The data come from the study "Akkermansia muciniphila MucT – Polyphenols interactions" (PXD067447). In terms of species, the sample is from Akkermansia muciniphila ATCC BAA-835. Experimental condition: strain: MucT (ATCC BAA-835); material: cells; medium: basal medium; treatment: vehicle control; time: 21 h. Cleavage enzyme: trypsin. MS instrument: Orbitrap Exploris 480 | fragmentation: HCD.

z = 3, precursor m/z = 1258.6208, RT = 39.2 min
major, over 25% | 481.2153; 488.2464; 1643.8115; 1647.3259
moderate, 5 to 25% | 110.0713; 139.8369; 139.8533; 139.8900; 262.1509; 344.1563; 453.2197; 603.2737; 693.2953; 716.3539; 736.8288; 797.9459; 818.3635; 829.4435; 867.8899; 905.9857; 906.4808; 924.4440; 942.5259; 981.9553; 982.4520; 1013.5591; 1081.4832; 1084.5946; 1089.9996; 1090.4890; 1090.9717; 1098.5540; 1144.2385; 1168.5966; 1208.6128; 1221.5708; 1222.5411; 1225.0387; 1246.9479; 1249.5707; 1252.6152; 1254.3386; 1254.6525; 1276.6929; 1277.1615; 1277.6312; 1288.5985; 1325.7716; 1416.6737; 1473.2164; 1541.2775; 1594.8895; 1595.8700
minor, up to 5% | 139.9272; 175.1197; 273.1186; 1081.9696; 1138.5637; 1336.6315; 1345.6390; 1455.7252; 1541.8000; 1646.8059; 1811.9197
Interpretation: not identified